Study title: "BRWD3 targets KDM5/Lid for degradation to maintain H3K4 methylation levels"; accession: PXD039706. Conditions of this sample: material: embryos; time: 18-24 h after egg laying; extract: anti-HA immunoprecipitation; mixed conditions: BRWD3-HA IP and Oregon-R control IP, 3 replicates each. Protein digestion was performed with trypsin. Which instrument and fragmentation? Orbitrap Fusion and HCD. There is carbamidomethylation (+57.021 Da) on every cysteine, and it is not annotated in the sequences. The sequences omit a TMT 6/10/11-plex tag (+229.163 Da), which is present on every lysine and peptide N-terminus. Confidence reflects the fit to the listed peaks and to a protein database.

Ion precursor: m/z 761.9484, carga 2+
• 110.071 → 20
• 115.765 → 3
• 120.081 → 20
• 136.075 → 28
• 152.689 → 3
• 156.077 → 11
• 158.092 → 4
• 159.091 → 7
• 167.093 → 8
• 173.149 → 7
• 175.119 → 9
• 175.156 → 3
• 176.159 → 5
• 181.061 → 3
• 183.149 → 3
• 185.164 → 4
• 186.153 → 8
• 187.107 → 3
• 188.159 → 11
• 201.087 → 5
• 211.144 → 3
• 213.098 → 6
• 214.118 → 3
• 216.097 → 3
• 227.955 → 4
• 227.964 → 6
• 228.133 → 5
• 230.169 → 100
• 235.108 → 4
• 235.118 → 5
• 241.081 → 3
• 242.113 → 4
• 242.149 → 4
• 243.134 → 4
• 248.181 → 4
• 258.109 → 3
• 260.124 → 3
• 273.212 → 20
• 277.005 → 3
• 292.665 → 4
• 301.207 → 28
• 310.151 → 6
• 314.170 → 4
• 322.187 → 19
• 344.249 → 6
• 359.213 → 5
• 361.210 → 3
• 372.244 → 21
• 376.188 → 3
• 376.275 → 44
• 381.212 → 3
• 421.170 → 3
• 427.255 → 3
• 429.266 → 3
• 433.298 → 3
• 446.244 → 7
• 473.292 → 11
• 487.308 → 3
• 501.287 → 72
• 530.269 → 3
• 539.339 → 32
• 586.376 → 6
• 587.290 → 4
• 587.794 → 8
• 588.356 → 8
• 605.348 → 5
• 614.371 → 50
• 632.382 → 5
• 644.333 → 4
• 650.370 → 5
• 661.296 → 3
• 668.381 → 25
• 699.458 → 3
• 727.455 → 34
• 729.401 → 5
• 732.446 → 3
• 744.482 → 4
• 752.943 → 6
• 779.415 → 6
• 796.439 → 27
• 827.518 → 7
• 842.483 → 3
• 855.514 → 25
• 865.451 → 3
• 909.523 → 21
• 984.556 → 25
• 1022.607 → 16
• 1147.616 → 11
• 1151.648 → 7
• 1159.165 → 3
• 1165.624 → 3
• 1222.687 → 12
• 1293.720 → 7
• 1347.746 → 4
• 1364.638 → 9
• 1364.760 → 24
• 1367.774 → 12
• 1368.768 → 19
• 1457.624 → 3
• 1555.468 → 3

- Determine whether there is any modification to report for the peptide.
  Negative.

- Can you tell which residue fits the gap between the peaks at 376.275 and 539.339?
  With a residue mass of 163.063, tyrosine (Y) matches the gap of 163.064.

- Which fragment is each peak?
  376.275 = y1 | 539.339 = y2 | 668.381 = y3 | 796.439 = y4 | 909.523 = y5 | 1022.607 = y6 | 1151.648 = y7 | 1222.687 = y8 | 301.207 = b1 | 372.244 = b2 | 501.287 = b3 | 614.371 = b4 | 727.455 = b5 | 855.514 = b6 | 984.556 = b7 | 1147.616 = b8 | 650.370 = y3-H2O | 779.415 = y4-NH3 | 273.212 = a1 | 344.249 = a2 | 473.292 = a3 | 586.376 = a4 | 699.458 = a5 | 827.518 = a6 | 752.943 = p-H2O^2 | 201.087 = int(AE) | 242.149 = int(LQ) | 243.134 = int(EL) | 258.109 = int(QE) | 314.170 = int(AEL) | 421.170 = int(QEY) | 427.255 = int(AELL) | 136.075 = immonium Y | 230.169 = cleaved tag

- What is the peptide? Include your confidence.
  AAELLQEYK [99%]

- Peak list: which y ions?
  y1, y2, y3, y4, y5, y6, y7 and y8.

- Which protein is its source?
  Endonuclease G inhibitor, isoform A (EndoGI, Q9V3V9), residues 273 to 281.

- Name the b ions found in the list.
  b1, b2, b3, b4, b5, b6, b7 and b8.

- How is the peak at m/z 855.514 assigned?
  m/z 855.514 is identified as b6, representing the first 6 residues (AAELLQ), charge 1+.